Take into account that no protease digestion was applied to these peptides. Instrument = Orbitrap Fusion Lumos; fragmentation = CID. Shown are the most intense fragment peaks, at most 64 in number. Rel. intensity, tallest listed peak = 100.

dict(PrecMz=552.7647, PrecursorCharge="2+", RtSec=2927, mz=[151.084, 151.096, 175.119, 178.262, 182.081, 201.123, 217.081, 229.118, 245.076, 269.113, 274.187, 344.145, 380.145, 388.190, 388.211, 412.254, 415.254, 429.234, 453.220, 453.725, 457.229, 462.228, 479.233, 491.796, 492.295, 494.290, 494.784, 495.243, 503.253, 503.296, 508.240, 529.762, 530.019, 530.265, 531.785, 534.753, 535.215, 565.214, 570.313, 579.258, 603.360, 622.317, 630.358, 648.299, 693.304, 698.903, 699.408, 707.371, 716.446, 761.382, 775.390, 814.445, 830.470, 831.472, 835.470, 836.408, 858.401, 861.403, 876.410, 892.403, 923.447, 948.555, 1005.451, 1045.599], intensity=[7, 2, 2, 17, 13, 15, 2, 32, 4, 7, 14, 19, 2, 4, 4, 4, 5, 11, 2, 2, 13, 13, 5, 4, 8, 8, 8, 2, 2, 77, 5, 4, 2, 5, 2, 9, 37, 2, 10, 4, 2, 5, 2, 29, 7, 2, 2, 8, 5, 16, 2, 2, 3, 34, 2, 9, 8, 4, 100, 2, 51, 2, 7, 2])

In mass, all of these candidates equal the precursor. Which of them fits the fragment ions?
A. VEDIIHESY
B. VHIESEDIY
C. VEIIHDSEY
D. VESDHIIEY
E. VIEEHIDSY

The answer is A.

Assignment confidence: secure, 99%
Matched peaks:
y7: 876.410
b8: 923.447
y4: 535.215
b2: 229.118
y5: 648.299
b3: 344.145
y6: 761.382
a2: 201.123
b4: 457.229
y1: 182.081
b8++: 462.228
a4: 429.234
b5: 570.313
b7: 836.408
b6: 707.371
y7-H2O: 858.401
y2: 269.113
y8: 1005.451
ED internal: 245.076
y3-H2O: 380.145
ES internal: 217.081
b8-H2O++ 13C: 453.725
b8-H2O++: 453.220
Looks chimeric with: RLAVYIDRV (2+), giving y2 274.187, b5 603.360, b6 716.446, b7 831.472, y7 835.470, y8 948.555